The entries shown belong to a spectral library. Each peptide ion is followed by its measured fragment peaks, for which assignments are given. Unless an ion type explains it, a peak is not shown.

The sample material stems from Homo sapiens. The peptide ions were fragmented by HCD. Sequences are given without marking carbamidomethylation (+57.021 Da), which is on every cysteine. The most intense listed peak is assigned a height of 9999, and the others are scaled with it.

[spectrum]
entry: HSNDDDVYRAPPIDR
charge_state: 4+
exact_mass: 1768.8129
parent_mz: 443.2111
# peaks
* (684.2252 4277) b6
* (668.3785 2381) y6
* (666.2162 1103) b6-H2O
* (601.3264 1988) y10++
* (597.3379 2517) y5
* (587.2493 1691) b10++
* (569.1954 2776) b5
* (551.7324 3960) b9++
* (543.8097 2780) y9++
* (542.7271 2276) b9-H2O++
* (534.2716 454) int. DVYR
* (500.2855 7309) y4
* (494.2748 7382) y8++
* (490.2774 984) int. VYRA
* (454.1691 4189) b4
* (436.1610 794) b4-H2O
* (423.2255 937) int. PPID
* (419.2422 1056) int. VYR
* (403.2322 3022) y3
* (391.2089 1584) int. YRA
* (339.1432 1407) b3
* (320.1736 1871) int. YR
* (299.1715 445) y5++
* (290.1467 3283) y2
* (273.1191 1570) y2-NH3
* (225.0991 4087) b2
* (175.1198 9999) y1
* (158.0931 1446) y1-NH3
* (136.0763 6879) Imm-Y
How sure: 99%

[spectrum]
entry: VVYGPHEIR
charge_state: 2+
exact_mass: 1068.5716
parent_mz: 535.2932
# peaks
* (871.4431 9999) y7
* (708.3801 5190) y6
* (651.3605 2978) y5
* (554.2997 474) y4
* (436.2213 1373) y7++
* (417.2463 574) y3
* (288.2032 3652) y2
* (199.1438 4973) b2
* (175.1187 497) y1
* (171.1492 8944) a2
* (136.0757 2079) Imm-Y
How sure: 99%